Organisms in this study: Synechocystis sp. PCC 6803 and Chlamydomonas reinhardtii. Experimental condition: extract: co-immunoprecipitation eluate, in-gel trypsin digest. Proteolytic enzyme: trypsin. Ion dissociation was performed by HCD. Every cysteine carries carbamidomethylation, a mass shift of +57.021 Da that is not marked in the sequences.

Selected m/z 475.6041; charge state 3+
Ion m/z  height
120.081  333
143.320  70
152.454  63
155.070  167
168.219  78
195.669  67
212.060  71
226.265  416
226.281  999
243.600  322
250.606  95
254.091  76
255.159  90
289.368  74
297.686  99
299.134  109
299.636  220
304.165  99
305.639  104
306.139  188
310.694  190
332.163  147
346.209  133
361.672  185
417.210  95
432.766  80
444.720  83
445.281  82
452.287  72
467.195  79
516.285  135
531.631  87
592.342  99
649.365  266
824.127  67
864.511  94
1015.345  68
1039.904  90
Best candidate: LAM[Oxidation]LAFLGFVAQK (0.99)
Modified residues: oxidation on M3
Chemical formula: C68H109N15O16S
Theoretical neutral mass: 1423.7897 Da
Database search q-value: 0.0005
Protein match: Chlorophyll a-b binding protein, chloroplastic (LhcI-4, Q75VY7)
Annotated peaks: 120.08 = imm F, 304.17 = a3, 332.16 = b3, 346.21 = y3, 445.28 = y4, 452.29 = b5-CH4SO, 516.29 = b5, 592.34 = y5, 649.37 = y6